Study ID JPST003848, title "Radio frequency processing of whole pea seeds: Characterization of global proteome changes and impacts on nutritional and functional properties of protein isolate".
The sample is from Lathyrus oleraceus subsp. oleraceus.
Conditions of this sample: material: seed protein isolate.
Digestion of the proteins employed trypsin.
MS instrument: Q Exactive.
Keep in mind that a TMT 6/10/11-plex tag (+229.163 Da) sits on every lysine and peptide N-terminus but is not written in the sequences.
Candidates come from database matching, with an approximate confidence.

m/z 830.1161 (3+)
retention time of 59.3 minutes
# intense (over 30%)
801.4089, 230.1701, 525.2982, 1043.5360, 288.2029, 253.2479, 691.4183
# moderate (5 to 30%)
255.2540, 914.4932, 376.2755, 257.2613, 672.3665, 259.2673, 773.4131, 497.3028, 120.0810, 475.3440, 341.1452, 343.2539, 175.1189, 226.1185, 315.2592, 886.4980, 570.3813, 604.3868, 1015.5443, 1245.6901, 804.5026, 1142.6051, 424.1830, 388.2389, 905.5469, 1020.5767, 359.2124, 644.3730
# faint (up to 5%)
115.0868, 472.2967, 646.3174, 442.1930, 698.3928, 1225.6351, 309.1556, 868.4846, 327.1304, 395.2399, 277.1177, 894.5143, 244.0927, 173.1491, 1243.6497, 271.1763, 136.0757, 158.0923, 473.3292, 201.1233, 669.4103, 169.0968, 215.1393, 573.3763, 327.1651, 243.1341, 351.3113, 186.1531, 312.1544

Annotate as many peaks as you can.
376.2755 [y1], 475.3440 [y2], 604.3868 [y3], 691.4183 [y4], 804.5026 [y5], 905.5469 [y6], 1020.5767 [y7], 1245.6901 [y9], 388.2389 [b2], 525.2982 [b3], 672.3665 [b4], 801.4089 [b5], 914.4932 [b6], 1043.5360 [b7], 1142.6051 [b8], 1243.6497 [b9], 1225.6351 [b9-H2O], 497.3028 [a3], 644.3730 [a4], 773.4131 [a5], 886.4980 [a6], 1015.5443 [a7], 201.1233 [internal-VT], 215.1393 [internal-TI], 226.1185 [internal-PQ], 243.1341 [internal-EI], 244.0927 [internal-QD], 277.1177 [internal-FE], 309.1556 [internal-TPQ-H2O], 327.1651 [internal-TPQ], 341.1452 [internal-PQD], 442.1930 [internal-TPQD], 120.0810 [Imm-F], 230.1701 [cleaved tag]

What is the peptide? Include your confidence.
GTHFEIEVTPQDTISEVK
Confidence: 0.99

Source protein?
Ubiquitin receptor RAD23 (KIW84_066126, A0A9D4WIP7, Pisum sativum), residues 10 to 27.

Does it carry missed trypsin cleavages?
It has none.

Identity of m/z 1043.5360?
The ion b7 gives the peak at m/z 1043.5360; it corresponds to the first 7 residues (GTHFEIE), charge 1+.